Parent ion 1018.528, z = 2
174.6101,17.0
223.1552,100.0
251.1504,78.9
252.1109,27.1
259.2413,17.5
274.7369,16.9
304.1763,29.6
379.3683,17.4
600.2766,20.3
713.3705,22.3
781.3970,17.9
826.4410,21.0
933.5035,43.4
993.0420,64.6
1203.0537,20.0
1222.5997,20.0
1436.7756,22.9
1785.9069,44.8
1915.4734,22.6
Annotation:
m/z 223.1552: a2
m/z 251.1504: b2
m/z 1785.9069: y15
m/z 933.5035: y8
m/z 304.1763: b3-H2O
m/z 1436.7756: y12
m/z 826.4410: b7
m/z 600.2766: b5
Top hit: HIAYDLIYNPAETQFLK
Certainty: 90%
Backbone bonds with an ion: 4 of 16 | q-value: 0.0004 | Protein match: Shikimate dehydrogenase (SAMN05444388_105337, A0A1M5PDT7) | Neutral mass: 2035.041 Da

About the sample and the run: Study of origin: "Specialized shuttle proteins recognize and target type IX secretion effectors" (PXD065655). The sample was obtained from Flavobacterium johnsoniae. Conditions of this sample: strain: CJ1827 (streptomycin-resistant derivative of ATCC 17061); material: cell lysate; medium: Casitone Yeast Extract (CYE); extract: anti-GFP co-immunoprecipitation after DSSO cross-linking. Protease for the digest: trypsin. The spectra were recorded on Q Exactive Plus. Fragment peaks have been charge-reduced to 1+ wherever their charge could be determined.